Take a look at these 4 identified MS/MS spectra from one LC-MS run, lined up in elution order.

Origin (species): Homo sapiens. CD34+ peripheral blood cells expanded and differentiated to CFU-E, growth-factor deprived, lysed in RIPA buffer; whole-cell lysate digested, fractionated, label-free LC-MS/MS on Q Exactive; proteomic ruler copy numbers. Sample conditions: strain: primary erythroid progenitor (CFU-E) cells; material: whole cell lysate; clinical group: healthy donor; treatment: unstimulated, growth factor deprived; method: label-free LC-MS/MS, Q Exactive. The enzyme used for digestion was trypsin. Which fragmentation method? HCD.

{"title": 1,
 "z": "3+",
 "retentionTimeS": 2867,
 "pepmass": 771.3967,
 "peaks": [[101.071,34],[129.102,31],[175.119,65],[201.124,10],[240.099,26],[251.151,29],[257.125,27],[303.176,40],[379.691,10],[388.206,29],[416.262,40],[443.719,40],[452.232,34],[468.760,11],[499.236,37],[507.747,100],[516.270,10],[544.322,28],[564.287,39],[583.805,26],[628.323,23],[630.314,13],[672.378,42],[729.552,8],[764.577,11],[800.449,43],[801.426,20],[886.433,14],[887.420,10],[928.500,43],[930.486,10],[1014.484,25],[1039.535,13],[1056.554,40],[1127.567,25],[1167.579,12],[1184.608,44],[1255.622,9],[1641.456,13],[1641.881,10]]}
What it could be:
1) LHHQNQQQIQQQQQQLQR selected as M+1: 0.90
Modified residues: none | Protein's organism: Homo sapiens
Peak identities:
  101.071 imm Q
  175.119 y1
  251.151 b2
  257.125 int QQ
  303.176 y2
  379.691 b6++
  388.206 b3
  416.262 y3
  443.719 b7++
  499.236 b4-NH3
  507.747 b8++
  516.270 b4
  544.322 y4
  564.287 b9++
  628.323 b10++
  630.314 b5
  672.378 y5
  800.449 y6
  886.433 b7
  928.500 y7
  1014.484 b8
  1039.535 y8-NH3
  1056.554 y8
  1127.567 b9
  1167.579 y9-NH3
  1184.608 y9
  1255.622 b10

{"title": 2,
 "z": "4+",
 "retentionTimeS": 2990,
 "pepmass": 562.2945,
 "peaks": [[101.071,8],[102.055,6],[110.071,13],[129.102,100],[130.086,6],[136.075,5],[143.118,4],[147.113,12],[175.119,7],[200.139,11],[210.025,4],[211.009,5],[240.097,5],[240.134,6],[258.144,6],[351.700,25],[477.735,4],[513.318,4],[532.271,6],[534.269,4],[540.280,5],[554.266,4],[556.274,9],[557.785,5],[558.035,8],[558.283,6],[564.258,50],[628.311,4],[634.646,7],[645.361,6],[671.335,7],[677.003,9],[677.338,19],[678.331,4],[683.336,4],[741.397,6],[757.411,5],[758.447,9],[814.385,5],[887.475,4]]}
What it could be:
1) AKQQGDHSLKEHELLEQQK: 0.90
Modified residues: none | Protein's organism: Homo sapiens
Peak identities:
  101.071 imm Q
  102.055 imm E
  110.071 imm H
  129.102 y1-H2O
  130.086 y1-NH3
  147.113 y1
  200.139 b2
  258.144 y2-NH3
  532.271 y4
  540.280 y13+++
  557.785 p-H2O++++
  558.035 p-NH3++++
  558.283 p-NH3++++ iso1
  628.311 b6
  645.361 y5
  671.335 b12-H2O++
  741.397 y12++
  758.447 y6
  887.475 y7

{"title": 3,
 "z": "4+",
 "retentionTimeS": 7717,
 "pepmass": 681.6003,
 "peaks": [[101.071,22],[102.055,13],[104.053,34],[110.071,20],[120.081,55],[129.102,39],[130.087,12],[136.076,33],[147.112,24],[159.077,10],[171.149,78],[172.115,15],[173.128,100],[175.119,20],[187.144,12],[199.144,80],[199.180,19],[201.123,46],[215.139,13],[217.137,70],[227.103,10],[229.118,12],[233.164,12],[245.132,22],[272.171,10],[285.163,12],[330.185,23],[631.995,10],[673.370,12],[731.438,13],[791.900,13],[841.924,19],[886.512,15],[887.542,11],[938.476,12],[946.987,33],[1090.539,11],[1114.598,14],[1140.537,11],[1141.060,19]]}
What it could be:
1) VVMITGDNPLTAC[Carbamidomethyl]HVAQELHFIEK selected as M+1: 0.85
Modified residues: carbamidomethylation on C13 | Protein's organism: Homo sapiens
Peak identities:
  101.071 imm Q
  102.055 imm E
  104.053 imm M
  110.071 imm H
  120.081 imm F
  129.102 y1-H2O
  130.087 y1-NH3
  147.112 y1
  159.077 int TG
  171.149 a2
  187.144 int IT-CO
  199.144 b2
  215.139 int IT
  217.137 int MI-CO
  245.132 int MI
  330.185 b3
  673.370 y5
  841.924 y14++
  938.476 y16-NH3++
  946.987 y16++
  1114.598 y9
  1140.537 y20++

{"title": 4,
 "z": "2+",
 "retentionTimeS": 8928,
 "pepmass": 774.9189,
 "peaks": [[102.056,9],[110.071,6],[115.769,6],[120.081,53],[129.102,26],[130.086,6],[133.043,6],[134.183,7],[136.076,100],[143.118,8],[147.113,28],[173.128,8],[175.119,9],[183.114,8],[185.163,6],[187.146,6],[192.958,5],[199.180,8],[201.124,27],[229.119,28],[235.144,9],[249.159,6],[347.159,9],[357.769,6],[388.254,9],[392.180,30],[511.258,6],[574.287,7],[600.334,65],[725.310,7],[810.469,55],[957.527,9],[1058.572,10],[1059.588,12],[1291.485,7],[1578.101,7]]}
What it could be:
1) N[Deamidated]LYVTFPIPDLQK: 0.99
Modified residues: deamidation on N1 | Protein's organism: Homo sapiens
Peak identities:
  120.081 imm F
  129.102 y1-H2O
  130.086 y1-NH3
  136.076 imm Y
  147.113 y1
  201.124 a2
  229.119 b2
  388.254 y3
  392.180 b3
  574.287 b5-H2O
  600.334 y5
  810.469 y7
  957.527 y8
  1058.572 y9